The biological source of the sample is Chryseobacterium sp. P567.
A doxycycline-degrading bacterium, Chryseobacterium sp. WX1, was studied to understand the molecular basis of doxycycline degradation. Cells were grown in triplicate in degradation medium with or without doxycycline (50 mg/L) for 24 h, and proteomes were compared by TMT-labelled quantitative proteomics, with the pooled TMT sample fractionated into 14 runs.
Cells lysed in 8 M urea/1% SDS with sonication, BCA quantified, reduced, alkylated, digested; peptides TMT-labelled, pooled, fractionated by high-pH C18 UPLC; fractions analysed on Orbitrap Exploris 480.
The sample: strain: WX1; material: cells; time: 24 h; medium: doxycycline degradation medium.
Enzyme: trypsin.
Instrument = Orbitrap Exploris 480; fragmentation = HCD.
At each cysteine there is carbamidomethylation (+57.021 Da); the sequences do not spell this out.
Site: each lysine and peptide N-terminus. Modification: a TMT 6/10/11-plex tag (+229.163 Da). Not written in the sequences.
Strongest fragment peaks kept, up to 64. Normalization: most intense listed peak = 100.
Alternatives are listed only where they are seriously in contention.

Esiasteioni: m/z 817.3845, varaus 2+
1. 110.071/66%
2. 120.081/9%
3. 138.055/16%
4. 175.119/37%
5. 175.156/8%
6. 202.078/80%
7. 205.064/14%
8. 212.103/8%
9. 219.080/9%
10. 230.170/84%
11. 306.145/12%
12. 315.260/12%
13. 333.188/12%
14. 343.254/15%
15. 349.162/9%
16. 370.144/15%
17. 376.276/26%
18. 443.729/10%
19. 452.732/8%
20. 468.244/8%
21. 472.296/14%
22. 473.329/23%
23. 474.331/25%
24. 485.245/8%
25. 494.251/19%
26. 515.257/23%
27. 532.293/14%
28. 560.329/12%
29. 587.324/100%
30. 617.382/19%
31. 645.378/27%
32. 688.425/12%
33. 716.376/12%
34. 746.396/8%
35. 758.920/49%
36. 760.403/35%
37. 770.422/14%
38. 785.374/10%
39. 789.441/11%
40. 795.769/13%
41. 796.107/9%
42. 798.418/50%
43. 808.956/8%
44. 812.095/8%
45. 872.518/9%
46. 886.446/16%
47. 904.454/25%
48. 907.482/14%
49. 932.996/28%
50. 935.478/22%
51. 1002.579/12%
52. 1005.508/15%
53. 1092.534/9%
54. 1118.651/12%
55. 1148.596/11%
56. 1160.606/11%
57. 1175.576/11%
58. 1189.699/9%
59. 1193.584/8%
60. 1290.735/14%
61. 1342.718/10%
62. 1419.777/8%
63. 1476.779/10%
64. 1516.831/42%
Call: GTSGIDGSTSTAM(ox)GF
Chance of being right: 90%
Mods: oxidation on M13
Molecular formula: C64[13C]4H109N16[15N]O27S
Calculated mass: 1632.7504 Da
Precursor mass error: +2.5 ppm
Matched intensity: 23%
Bonds covered: 8 of 14
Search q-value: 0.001
Peptide ends: one end was not made by the enzyme
Stretches of unproven order: G1-G4, G7-S8, M13-F15
Ion assignments:
- 120.081: Imm-F
- 230.170: cleaved tag
- 306.145: y3-CH4SO
- 370.144: y3
- 532.293: b4
- 617.382: a5
- 645.378: b5
- 760.403: b6
- 886.446: b8-H2O
- 904.454: b8
- 1005.508: b9
- 1092.534: b10
- 1175.576: b11-H2O
- 1193.584: b11